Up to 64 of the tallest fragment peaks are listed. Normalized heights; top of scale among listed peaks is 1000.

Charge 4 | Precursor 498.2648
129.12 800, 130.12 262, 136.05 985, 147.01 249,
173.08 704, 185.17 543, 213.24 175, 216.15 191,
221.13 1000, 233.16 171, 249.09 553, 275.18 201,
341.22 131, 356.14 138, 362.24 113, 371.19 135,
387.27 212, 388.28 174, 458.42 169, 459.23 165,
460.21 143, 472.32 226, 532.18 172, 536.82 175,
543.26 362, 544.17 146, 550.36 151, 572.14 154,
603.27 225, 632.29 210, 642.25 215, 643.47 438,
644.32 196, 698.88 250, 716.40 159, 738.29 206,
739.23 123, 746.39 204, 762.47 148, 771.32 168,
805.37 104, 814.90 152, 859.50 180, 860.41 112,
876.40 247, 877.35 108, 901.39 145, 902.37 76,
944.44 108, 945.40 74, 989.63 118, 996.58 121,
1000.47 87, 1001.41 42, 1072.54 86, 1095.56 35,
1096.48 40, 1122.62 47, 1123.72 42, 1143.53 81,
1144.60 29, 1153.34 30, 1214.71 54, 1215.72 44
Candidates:
  TFISQQAAFHIDLNEKK (prob. 99%)
Modifications: none
Molecular formula: C90H140N24O27
Theoretical neutral mass: 1989.0320 Da
Backbone bonds with an ion: 11 of 16
Protein: Leucine--tRNA ligase, cytoplasmic (lars1.L, Q6AX83)
Residues: 1141-1157
Taxon: Xenopus laevis
Precursor neutral mass: 1989.030 Da
Residues the ladder does not order: T1-F2, D12-E15
Labelled peaks:
147.01: y1
275.18: y2
746.39: y6
859.50: y7
996.58: y8
1143.53: y9
572.14: y9(2+)
1214.71: y10
643.47: y11(2+)
771.32: y13(2+)
814.90: y14(2+)
249.09: b2
362.24: b3
129.12: y1-H2O
762.47: y13-H2O(2+)
221.13: a2
860.41: y7+i
1144.60: y9+i
1215.72: y10+i

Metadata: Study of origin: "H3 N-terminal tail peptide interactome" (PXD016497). The sample derives from Xenopus laevis. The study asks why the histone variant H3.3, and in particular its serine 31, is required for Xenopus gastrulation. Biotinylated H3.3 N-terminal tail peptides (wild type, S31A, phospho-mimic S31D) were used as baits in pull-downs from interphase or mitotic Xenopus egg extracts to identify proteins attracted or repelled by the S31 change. Conditions of this sample: material: egg extract; extract: biotinylated H3.3 N-terminal tail peptide pull-down, streptavidin beads. Protein digestion was performed with trypsin. These are HCD spectra acquired on Orbitrap Fusion. Expect fragment mass errors of up to 0.5 m/z.